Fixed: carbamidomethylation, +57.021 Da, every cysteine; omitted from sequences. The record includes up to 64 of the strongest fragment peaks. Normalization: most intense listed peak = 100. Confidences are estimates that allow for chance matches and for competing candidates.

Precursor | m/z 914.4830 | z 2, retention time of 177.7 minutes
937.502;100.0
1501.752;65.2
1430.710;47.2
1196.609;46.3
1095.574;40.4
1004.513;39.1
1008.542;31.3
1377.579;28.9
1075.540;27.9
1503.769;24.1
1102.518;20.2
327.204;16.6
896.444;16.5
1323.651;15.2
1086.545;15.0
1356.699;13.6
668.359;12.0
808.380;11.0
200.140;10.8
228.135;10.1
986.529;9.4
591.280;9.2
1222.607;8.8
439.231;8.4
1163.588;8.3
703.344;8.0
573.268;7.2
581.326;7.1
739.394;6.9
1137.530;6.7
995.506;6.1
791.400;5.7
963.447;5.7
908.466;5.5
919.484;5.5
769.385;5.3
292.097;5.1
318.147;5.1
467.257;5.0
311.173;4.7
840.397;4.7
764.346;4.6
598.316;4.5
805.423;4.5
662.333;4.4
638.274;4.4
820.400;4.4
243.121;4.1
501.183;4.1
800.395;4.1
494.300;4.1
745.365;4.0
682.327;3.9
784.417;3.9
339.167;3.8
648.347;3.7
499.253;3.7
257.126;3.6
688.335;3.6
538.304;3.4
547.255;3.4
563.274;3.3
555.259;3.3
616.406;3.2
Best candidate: NLVASFTSAPTASSFISK
Certainty: almost certain, 99%
PTMs: none
Chemical formula: C82H130N20O27
Monoisotopic mass: 1826.9414 Da
Mass error: +5.5 ppm
Cleavages seen: 11 of 17
Source protein: Autophagocytosis associated protein, putative (BN1205_061200, B9Q737)
Precursor neutral mass: 1826.951 Da
What each peak is:
y4	494.30
y5	581.33
y6	668.36
y7	739.39
y9	937.50
y10	1008.54
y11	1095.57
y12	1196.61
y14	1430.71
y15	1501.75
b2	228.14
b3	327.20
y9-H2O	919.48
b5-H2O	467.26
a2	200.14
int(PTASSF)	591.28

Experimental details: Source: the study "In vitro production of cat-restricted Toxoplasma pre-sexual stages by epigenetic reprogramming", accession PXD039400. The study covers Homo sapiens and Toxoplasma gondii RH. The proteins were cleaved with trypsin. Instrument | Q Exactive HF.